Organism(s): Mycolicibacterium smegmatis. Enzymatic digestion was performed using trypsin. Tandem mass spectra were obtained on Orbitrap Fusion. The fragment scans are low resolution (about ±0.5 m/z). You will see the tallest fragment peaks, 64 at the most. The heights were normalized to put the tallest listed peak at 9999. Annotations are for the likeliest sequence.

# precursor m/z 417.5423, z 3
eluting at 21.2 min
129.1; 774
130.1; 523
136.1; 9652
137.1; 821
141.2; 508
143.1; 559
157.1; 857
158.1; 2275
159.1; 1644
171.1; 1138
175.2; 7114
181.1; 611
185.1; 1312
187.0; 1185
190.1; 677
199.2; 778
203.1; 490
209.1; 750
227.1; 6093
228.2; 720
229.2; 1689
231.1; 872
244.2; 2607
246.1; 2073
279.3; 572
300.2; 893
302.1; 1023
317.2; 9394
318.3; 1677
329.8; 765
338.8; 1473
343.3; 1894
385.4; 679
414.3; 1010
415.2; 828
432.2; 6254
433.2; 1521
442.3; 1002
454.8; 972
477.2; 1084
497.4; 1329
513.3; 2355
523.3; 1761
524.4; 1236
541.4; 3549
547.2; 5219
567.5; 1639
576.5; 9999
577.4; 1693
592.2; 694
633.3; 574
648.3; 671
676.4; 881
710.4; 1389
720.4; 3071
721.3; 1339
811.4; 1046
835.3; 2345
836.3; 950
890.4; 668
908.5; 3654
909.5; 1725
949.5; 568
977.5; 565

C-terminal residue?
R, arginine.

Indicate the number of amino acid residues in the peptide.
A total of 11 residues.

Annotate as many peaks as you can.
y1	175.2
y2	246.1
y3	317.2
y4	432.2
y5	547.2
y6	710.4
y7	811.4
y8	908.5
y8²⁺	454.8
y10²⁺	576.5
b2	187.0
b3	343.3
b5	541.4
y1-H2O	157.1
y2-NH3	229.2
y3-NH3	300.2
y4-H2O	414.3
y8-H2O	890.4
y10-H2O²⁺	567.5
b5-H2O	523.3
imm Y	136.1
y4 iso1	433.2
y8 iso1	909.5

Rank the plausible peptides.
VSRPTYDDAAR
Match probability: 99%